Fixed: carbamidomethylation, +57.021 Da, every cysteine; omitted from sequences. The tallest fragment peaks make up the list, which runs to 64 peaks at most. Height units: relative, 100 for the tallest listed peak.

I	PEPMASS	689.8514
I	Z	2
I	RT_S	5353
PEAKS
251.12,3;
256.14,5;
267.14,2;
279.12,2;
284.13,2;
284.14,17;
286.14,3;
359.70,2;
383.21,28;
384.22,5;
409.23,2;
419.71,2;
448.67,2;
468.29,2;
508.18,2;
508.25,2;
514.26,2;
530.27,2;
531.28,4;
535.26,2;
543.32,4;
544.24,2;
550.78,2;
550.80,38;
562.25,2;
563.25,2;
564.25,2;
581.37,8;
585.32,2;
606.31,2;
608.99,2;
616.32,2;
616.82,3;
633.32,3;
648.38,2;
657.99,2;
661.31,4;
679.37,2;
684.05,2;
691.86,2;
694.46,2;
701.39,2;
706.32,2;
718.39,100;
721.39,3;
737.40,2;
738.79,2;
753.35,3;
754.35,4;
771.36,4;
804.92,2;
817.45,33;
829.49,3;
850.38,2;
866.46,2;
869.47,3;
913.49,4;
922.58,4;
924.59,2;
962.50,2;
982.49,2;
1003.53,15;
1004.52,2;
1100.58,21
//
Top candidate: FMPWVPIFADR - 99%
Mods: none; Precursor error: -1.5 ppm; Explained intensity: 69%; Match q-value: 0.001; Precursor neutral mass: 1377.688 Da
Peak assignments:
m/z 251.12: a_2
m/z 279.12: b_2
m/z 284.14: int PW
m/z 359.70: y_6++
m/z 383.21: int PWV
m/z 409.23: y_7++
m/z 508.25: y_4
m/z 544.24: b_4-H2O
m/z 550.80: y_9++
m/z 562.25: b_4
m/z 616.32: y_10++
m/z 633.32: a_5
m/z 661.31: b_5
m/z 718.39: y_6
m/z 817.45: y_7
m/z 1003.53: y_8
m/z 1100.58: y_9

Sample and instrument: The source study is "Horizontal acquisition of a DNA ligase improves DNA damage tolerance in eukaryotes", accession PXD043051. This sample is of Adineta vaga origin. The sample: material: whole animal soluble protein extract. Digested with trypsin. Instrument | timsTOF Pro.